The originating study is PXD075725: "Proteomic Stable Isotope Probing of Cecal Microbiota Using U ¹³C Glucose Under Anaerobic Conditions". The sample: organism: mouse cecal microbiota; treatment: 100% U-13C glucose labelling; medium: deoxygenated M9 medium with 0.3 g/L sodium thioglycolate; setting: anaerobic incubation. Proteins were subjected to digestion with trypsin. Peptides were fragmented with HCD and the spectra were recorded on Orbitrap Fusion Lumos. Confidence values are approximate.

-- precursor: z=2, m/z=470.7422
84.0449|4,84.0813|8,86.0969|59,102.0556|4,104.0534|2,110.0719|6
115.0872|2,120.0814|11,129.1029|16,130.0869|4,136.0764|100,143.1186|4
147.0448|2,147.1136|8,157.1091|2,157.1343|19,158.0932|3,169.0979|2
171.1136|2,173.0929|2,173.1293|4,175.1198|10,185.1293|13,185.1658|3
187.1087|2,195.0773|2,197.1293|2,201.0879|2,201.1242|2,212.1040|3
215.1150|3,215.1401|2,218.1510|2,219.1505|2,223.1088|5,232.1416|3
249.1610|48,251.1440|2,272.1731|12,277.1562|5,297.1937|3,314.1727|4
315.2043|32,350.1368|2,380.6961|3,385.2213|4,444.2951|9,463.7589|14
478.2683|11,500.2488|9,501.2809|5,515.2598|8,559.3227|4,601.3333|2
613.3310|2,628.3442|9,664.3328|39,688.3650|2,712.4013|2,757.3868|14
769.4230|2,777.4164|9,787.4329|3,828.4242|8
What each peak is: imm. Y (136.08), imm. L/I (86.10), a2 (249.16), y6 (664.33), y3 (315.20), y1-18 (129.10), y4 (478.27), y7 (777.42), y1 (147.11), imm. K-17 (84.08), b2 (277.16), y1-17 (130.09), imm. E-18 (84.04), imm. E (102.06), LG-28 internal (143.12), y7-17^2+ (380.70), y3-18 (297.19), y2 (218.15), y2-17 (201.12), PA internal (169.10), GEY internal (350.14), LG internal (171.11)
Candidates:
  YLGEYPAK (confidence 99%)
PTMs: none
Calculated mass: 939.4702 Da
Bond coverage: 6 of 7
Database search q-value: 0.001
Measured neutral mass: 939.470 Da